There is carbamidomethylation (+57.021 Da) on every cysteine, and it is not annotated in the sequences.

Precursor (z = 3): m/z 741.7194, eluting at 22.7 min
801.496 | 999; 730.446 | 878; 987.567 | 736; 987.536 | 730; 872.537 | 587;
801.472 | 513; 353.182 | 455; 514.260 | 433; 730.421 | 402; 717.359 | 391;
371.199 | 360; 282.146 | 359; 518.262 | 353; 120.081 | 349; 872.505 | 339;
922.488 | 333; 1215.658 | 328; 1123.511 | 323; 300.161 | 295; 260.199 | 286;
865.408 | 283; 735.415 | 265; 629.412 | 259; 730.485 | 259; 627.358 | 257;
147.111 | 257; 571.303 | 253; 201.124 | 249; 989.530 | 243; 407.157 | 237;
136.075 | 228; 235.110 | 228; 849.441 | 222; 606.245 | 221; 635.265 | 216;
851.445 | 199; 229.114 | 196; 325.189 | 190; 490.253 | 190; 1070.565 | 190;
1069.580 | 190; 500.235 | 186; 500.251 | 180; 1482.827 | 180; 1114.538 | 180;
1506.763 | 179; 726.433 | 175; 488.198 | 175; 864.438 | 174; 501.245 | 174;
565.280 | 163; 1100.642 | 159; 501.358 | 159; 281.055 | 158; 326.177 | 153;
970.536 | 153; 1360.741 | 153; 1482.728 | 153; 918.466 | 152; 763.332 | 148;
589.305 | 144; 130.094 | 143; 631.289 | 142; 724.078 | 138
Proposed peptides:
#1 EVAAFAQFGSDLDAATQQLLK: secure, 99%
Theoretical neutral mass: 2222.1219 Da
Share of listed intensity explained: 44%
Bonds covered: 14 of 20
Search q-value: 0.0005
Residues the ladder does not order: E1-A3, G9-S10, T16-L19
Assignments:
y1: 147.111
y2: 260.199
y6: 730.446
y7: 801.472
y8: 872.505
y9: 987.536
y10: 1100.642
y11: 1215.658
y14: 1506.763
b3: 300.161
b4: 371.199
b5: 518.262
b6: 589.305
b7: 717.359
b8: 864.438
b11: 1123.511
y9-NH3: 970.536
y17-NH3^2: 918.466
b3-H2O: 282.146
b4-H2O: 353.182
b5-H2O: 500.251
a2: 201.124
FGSD internal: 407.157
imm. F: 120.081

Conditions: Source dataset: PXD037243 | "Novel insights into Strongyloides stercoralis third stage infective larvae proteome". Species sampled: Strongyloides stercoralis. Digested with trypsin. Note that the instrument was TripleTOF 5600.